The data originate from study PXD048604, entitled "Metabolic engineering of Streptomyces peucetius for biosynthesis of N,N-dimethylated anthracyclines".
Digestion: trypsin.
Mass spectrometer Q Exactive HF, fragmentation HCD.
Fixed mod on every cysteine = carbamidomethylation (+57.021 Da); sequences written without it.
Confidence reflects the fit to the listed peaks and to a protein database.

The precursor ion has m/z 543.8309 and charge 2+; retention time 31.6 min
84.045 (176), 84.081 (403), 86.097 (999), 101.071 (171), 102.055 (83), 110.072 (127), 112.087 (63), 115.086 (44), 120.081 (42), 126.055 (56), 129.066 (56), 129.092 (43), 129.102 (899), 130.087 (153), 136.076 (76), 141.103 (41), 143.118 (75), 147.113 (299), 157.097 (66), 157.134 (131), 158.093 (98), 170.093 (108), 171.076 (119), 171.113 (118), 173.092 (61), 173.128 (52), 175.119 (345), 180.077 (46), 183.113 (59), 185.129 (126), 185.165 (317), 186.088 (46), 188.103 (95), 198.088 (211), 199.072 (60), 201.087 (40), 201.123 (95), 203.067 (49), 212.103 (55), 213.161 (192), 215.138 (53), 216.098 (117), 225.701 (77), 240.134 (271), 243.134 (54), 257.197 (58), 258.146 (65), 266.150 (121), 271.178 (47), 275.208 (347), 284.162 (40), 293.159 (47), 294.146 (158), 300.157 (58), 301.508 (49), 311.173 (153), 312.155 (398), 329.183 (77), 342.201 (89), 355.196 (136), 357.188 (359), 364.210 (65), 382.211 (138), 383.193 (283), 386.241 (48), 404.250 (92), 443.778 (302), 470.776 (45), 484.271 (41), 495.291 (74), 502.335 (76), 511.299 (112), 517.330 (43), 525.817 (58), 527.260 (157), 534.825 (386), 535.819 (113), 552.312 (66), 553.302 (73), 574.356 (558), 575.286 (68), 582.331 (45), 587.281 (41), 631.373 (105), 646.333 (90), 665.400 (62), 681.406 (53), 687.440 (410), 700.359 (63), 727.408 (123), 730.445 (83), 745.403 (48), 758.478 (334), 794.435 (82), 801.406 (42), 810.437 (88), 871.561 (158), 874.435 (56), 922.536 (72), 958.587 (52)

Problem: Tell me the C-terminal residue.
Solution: K = lysine.

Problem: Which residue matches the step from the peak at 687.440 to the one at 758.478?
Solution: The spacing of 71.038 matches alanine (A), whose residue mass is 71.037.

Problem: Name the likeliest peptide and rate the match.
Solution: QSLALGLEKK
Match confidence: 99%
Competing matches: none

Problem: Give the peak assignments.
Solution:
- 147.113: y1
- 275.208: y2
- 404.250: y3
- 517.330: y4
- 574.356: y5
- 687.440: y6
- 758.478: y7
- 871.561: y8
- 958.587: y9
- 216.098: b2
- 329.183: b3
- 470.776: b9++
- 129.102: y1-H2O
- 130.087: y1-NH3
- 257.197: y2-H2O
- 386.241: y3-H2O
- 198.088: b2-H2O
- 199.072: b2-NH3
- 311.173: b3-H2O
- 312.155: b3-NH3
- 382.211: b4-H2O
- 383.193: b4-NH3
- 495.291: b5-H2O
- 552.312: b6-H2O
- 553.302: b6-NH3
- 665.400: b7-H2O
- 794.435: b8-H2O
- 922.536: b9-H2O
- 101.071: a1
- 188.103: a2
- 534.825: parent-H2O++
- 143.118: internal LG-CO
- 157.134: internal LA-CO
- 171.113: internal LG
- 173.128: internal SL-CO
- 183.113: internal SL-H2O
- 185.129: internal LA
- 201.123: internal SL
- 215.138: internal LE-CO
- 240.134: internal EK-H2O
- 243.134: internal LE
- 258.146: internal EK
- 300.157: internal GLE
- 84.045: imm(E-H2O)
- 84.081: imm(K-NH3)
- 86.097: imm(L/I)
- 102.055: imm(E)
Likely interfering peptide: SDRVEITLR (2+), giving y1 175.119, b2 203.067, y4 502.335, b5 587.281, y5 631.373, b6 700.359, y6 730.445, b7 801.406